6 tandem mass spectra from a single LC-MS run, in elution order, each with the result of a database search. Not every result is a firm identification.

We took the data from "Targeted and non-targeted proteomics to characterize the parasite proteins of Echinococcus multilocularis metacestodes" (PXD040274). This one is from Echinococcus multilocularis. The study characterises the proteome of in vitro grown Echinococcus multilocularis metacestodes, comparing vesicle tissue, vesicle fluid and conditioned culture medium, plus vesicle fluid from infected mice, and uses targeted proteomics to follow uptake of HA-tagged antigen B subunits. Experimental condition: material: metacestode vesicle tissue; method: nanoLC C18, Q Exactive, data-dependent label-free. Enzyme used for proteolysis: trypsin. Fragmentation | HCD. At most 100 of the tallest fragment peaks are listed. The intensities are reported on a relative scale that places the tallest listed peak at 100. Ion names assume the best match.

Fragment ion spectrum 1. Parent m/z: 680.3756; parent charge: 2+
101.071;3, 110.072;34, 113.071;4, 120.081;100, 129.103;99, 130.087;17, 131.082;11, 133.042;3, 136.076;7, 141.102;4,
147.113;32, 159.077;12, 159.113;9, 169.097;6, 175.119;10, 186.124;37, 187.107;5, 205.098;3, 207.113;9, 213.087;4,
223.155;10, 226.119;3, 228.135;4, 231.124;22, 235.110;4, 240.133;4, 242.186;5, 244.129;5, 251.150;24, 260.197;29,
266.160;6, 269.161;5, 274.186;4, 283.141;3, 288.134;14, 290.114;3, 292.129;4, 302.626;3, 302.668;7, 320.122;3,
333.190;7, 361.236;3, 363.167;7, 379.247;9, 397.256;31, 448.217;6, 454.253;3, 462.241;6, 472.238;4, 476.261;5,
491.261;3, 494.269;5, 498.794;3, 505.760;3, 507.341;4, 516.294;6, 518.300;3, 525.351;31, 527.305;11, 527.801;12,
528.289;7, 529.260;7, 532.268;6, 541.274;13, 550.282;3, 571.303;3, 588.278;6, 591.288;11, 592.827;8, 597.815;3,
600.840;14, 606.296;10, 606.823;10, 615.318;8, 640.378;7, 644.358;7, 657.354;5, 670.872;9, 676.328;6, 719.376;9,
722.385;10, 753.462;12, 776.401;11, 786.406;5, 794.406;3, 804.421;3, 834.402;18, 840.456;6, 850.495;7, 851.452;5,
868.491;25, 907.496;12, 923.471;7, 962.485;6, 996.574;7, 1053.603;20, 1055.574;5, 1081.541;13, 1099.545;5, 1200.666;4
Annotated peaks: 120.081: Imm-F, 129.103: y1-H2O, 186.124: int GK, 110.072: Imm-H, 147.113: y1, 397.256: y3, 525.351: y4, 260.197: y2, 868.491: y7, 251.150: int HL, 1053.603: y9, 834.402: b8, 130.087: y1-NH3, 600.840: y10^2, 288.134: b3-H2O, 541.274: b10-H2O^2, 1081.541: b10-H2O, 753.462: y6, 159.077: b2, 527.305: y9^2, 131.082: a2, 223.155: int HL-CO, 606.823: b11^2, 606.296: b6, 719.376: b7, 207.113: int SF-CO, 379.247: y3-H2O, 670.872: precursor-H2O^2, 640.378: y5, 333.190: int FGK, 996.574: y8, 644.358: y11^2, 363.167: b4, 962.485: b9, 266.160: int KH, 448.217: int FGKD, 588.278: b6-H2O, 242.186: y2-H2O, 244.129: int KD, 494.269: int LDKH, 1099.545: b10, 851.452: y7-NH3, 507.341: y4-H2O, 472.238: int KDLD, 1200.666: y10, 235.110: int SF, 292.129: int SFG, 550.282: b10^2, 518.300: y9-H2O^2, 498.794: y8^2, 205.098: int FG, 491.261: b5, 597.815: b11-H2O^2
Best match: ASFGKDLDKHLK selected as M+1
Confidence: confident
Elemental formula: C61H99N17O18 | Intensity explained: 73% | Bond coverage: 11 of 11 | Source protein: Annexin (EmuJ_000330300, A0A068XXM5) | Taxon: Echinococcus multilocularis | Measured neutral mass: 1358.737 Da (M+1 peak)

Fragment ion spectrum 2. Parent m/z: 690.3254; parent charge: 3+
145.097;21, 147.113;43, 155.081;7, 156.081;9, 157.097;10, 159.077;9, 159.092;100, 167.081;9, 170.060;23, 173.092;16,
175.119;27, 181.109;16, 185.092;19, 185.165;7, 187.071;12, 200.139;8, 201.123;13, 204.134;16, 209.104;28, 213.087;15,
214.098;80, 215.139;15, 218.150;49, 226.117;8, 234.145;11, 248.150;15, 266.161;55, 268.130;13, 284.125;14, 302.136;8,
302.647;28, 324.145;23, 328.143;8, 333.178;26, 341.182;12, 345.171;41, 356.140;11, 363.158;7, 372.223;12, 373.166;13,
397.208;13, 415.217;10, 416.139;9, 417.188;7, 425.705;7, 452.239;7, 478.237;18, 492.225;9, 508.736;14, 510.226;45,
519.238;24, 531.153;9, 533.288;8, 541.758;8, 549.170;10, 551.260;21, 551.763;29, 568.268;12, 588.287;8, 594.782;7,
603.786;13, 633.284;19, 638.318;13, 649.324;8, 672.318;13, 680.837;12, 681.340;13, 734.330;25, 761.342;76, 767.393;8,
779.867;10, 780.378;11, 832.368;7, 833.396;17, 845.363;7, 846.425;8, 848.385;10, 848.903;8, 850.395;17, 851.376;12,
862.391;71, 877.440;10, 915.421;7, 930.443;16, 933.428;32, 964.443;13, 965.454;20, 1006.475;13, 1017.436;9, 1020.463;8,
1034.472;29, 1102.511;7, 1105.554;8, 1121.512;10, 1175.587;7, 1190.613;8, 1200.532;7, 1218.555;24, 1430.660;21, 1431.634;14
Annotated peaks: 159.092: Imm-W, 761.342: y8, 862.391: y9, 266.161: int HK, 218.150: y2, 510.226: b3, 147.113: y1, 345.171: a2, 933.428: y10, 1034.472: b8, 333.178: y3, 1218.555: y13, 519.238: y5, 324.145: int WH, 1430.660: y15, 145.097: int TA-CO, 185.092: int PS, 633.284: y6, 850.395: b6, 173.092: int TA, 930.443: b7-NH3, 213.087: int PD, 508.736: b8-H2O^2, 638.318: b4, 681.340: b12-H2O^2 M+1, 373.166: b2, 201.123: y2-NH3, 603.786: b10^2, 341.182: int KPD, 187.071: int GE, 568.268: b9^2, 680.837: b12-H2O^2, 779.867: y16^2, 848.385: y17^2, 157.097: int PS-CO, 1121.512: y12, 1017.436: y11-NH3, 167.081: int PS-H2O, 416.139: int NGED, 159.077: int GE-CO, 200.139: y2-H2O, 915.421: y10-H2O, 155.081: int TA-H2O, 452.239: int WHK, 417.188: b6-NH3^2, 845.363: y9-NH3, 594.782: b10-H2O^2, 425.705: b6^2, 1200.532: y13-H2O
Best match: WWHKPDPSTATAGNGEDAK selected as M+1
Confidence: confident
Elemental formula: C91H130N26O30 | Intensity explained: 59% | Bond coverage: 14 of 18 | Source protein: WD40 repeat and fyve domain containing protein (EmuJ_000727500, A0A068Y5A3) | Taxon: Echinococcus multilocularis | Measured neutral mass: 2067.954 Da (M+1 peak)

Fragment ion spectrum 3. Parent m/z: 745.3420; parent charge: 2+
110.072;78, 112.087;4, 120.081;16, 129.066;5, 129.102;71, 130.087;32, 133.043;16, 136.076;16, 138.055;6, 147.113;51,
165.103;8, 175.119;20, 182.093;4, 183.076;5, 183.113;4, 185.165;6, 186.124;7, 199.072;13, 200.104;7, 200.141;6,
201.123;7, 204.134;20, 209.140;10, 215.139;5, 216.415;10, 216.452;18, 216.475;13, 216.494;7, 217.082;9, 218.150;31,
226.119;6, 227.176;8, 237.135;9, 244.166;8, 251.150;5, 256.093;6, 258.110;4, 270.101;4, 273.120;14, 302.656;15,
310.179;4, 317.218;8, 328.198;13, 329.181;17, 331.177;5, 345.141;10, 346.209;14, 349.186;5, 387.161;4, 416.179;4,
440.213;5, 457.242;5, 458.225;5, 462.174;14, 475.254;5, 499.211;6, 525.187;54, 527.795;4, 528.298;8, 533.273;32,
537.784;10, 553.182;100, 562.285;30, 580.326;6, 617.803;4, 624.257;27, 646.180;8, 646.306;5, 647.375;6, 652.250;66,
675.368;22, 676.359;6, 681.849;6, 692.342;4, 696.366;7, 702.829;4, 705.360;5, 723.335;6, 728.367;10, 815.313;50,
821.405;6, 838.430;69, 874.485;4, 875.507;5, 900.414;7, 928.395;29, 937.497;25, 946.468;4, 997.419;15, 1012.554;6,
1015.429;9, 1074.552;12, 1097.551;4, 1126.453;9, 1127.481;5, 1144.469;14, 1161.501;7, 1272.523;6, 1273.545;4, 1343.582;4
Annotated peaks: 553.182: b5, 110.072: Imm-H, 129.102: y1-H2O, 838.430: y7, 652.250: b6, 525.187: a5, 147.113: y1, 815.313: b7, 130.087: y1-NH3, 218.150: y2, 562.285: y5, 928.395: b8, 624.257: a6, 937.497: y8, 675.368: y6, 329.181: y3-NH3, 136.076: Imm-Y, 133.043: Imm-C(cam), 997.419: b9-H2O, 346.209: y3, 1144.469: b10, 199.072: b2, 328.198: y3-H2O, 1074.552: y9, 345.141: int SEQ, 537.784: y9^2, 209.140: int HV-CO, 237.135: int HV, 217.082: int SE, 1015.429: b9, 1126.453: b10-H2O, 200.104: int QA, 201.123: y2-NH3, 256.093: b3, 821.405: y7-NH3, 200.141: y2-H2O, 1272.523: b11, 499.211: b9-H2O^2, 475.254: y4, 646.306: y11^2, 458.225: y4-NH3, 457.242: y4-H2O, 617.803: y10^2, 1343.582: b12, 258.110: int EQ, 416.179: int SEQA
Best match: TN[-17.0265]GC[+57.0215]HVYLSEQAK
Confidence: leaning
Measured neutral mass: 1488.669 Da

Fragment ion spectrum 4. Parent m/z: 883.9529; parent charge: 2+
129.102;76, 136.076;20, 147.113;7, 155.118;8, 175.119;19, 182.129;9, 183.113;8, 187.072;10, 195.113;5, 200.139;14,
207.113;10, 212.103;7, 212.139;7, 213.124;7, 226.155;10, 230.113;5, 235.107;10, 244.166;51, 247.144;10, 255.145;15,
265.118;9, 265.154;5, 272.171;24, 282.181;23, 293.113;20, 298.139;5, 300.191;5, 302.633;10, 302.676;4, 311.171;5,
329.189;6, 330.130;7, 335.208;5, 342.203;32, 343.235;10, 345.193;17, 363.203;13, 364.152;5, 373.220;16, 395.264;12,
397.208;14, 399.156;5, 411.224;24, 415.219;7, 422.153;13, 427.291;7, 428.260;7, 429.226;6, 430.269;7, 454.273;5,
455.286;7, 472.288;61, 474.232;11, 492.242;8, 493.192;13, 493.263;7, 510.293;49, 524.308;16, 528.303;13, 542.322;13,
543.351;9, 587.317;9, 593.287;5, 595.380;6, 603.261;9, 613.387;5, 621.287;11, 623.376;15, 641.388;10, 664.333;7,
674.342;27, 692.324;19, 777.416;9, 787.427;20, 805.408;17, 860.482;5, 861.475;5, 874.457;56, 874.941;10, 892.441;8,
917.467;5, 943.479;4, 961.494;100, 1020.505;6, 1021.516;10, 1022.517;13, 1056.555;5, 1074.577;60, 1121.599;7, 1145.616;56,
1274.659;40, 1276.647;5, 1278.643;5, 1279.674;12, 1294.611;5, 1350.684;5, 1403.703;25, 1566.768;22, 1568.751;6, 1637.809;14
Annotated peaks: 961.494: y9, 472.288: y4, 1074.577: y10, 874.457: y8, 1145.616: y11, 1274.659: y12, 674.342: y6, 1403.703: y13, 272.171: y2, 1566.768: y14, 787.427: y7, 293.113: int YE, 136.076: Imm-Y, 175.119: y1, 692.324: b6, 805.408: b7, 345.193: b3-H2O, 373.220: y3, 255.145: y2-NH3, 1637.809: y15, 200.139: b2, 363.203: b3, 493.192: int AYEE, 422.153: int YEE, 474.232: b4-H2O, 621.287: b5, 874.941: precursor-NH3^2, 207.113: int AY-CO, 235.107: int AY, 777.416: a7, 265.118: int YE-CO, 587.317: y5, 182.129: b2-H2O, 183.113: b2-NH3, 892.441: b8, 492.242: b4, 415.219: int LSDV, 664.333: a6, 330.130: int EEA, 429.226: y8-NH3^2, 1294.611: b12, 335.208: a3, 454.273: y4-H2O, 364.152: int AYE, 943.479: y9-H2O
Best match: KAYEEALSSLSDVTPR selected as M+1
Confidence: confident
Elemental formula: C76H124N20O28 | Intensity explained: 58% | Bond coverage: 15 of 15 | Measured neutral mass: 1765.891 Da (M+1 peak)

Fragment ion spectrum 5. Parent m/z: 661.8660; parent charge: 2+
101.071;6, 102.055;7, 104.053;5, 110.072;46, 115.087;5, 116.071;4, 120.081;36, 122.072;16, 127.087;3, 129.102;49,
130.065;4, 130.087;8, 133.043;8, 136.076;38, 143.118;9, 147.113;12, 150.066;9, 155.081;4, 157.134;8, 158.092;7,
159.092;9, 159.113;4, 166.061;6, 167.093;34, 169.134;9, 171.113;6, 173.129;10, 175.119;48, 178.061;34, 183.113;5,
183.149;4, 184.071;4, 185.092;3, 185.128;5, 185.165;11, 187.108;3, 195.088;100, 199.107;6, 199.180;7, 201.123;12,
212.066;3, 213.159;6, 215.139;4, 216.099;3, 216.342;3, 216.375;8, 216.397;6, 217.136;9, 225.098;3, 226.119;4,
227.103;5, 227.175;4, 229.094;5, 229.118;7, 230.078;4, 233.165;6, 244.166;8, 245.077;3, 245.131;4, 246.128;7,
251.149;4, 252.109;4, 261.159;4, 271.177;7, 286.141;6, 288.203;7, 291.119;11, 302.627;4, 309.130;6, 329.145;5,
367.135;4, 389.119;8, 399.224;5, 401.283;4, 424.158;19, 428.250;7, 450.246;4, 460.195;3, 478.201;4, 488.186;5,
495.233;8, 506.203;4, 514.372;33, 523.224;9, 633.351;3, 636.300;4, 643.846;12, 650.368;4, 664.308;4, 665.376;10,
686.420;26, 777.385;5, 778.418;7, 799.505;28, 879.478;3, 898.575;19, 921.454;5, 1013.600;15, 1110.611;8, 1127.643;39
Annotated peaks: 195.088: b2, 175.119: y1, 110.072: Imm-H, 1127.643: y10, 167.093: a2, 514.372: y4, 799.505: y7, 686.420: y6, 424.158: b4, 898.575: y8, 1013.600: y9, 201.123: int DI-CO, 185.165: int VI-CO, 291.119: b3-H2O, 143.118: int IG-CO, 523.224: b5, 495.233: a5, 1110.611: y10-NH3, 199.180: int IL-CO, 158.092: y1-NH3, 288.203: y2, 271.177: y2-NH3, 229.118: int DI, 171.113: int IG, 309.130: b3, 286.141: int IGD, 213.159: int VI, 329.145: int NDV, 399.224: int IGDI, 227.175: int IL, 506.203: b5-NH3, 252.109: int HN, 367.135: int HND, 230.078: int ND, 401.283: y3
Best match: GHNDVIGDILIR selected as M+1
Confidence: confident
Elemental formula: C57H96N18O18 | Intensity explained: 53% | Bond coverage: 9 of 11 | Source protein: Intersectin 2 (EmuJ_000513400, A0A068Y3U7) | Taxon: Echinococcus multilocularis | Measured neutral mass: 1321.717 Da (M+1 peak)

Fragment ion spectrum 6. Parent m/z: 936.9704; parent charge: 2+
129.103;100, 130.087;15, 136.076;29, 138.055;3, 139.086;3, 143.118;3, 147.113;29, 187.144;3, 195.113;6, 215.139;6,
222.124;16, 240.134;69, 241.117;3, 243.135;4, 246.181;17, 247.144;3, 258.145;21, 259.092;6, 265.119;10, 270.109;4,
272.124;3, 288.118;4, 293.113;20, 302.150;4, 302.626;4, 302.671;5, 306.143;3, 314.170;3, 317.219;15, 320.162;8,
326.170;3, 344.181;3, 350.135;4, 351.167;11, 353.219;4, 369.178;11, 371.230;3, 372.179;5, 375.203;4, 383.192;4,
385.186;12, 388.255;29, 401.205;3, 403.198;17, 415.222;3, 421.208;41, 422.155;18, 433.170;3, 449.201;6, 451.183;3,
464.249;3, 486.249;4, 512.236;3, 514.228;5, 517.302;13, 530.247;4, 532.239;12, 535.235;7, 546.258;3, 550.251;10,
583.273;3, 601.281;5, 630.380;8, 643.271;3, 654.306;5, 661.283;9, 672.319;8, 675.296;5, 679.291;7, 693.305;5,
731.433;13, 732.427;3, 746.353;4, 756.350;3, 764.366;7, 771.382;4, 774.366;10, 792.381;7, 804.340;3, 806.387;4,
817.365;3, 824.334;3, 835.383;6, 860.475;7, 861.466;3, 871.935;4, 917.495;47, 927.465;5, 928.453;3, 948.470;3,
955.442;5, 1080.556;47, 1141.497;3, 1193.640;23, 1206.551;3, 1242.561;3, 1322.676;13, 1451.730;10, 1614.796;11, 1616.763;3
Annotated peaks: 129.103: y1-H2O, 240.134: b2-H2O, 1080.556: y10, 917.495: y9, 421.208: b3, 136.076: Imm-Y, 388.255: y4, 147.113: y1, 1193.640: y11, 258.145: b2, 293.113: int YE, 422.155: int YEE, 403.198: b3-H2O, 246.181: y2, 130.087: y1-NH3, 317.219: y3, 1322.676: y12, 517.302: y5, 731.433: y7, 532.239: b4-H2O, 1614.796: y14, 550.251: b4, 265.119: int YE-CO, 1451.730: y13, 774.366: b6-H2O, 661.283: b5-H2O, 630.380: y6, 679.291: b5, 792.381: b6, 860.475: y8, 259.092: int EE, 215.139: int TL, 955.442: b7, 372.179: int EEL, 927.465: precursor-H2O^2, 243.135: int EL, 350.135: int YGE, 288.118: int GET, 270.109: int GET-H2O, 314.170: int LEA, 344.181: int ETL, 326.170: int ETL-H2O, 451.183: int YGET, 241.117: b2-NH3, 371.230: y4-NH3, 187.144: int TL-CO, 272.124: int EAA, 415.222: int TLEA, 1141.497: b9, 1242.561: b10, 401.205: int GETL
Best match: EKYEELYGETLEAAVK selected as M+1
Confidence: confident
Elemental formula: C84H130N18O30 | Intensity explained: 76% | Bond coverage: 14 of 15 | Source protein: Annexin (EmuJ_000925300, A0A068YE52) | Taxon: Echinococcus multilocularis | Measured neutral mass: 1871.926 Da (M+1 peak)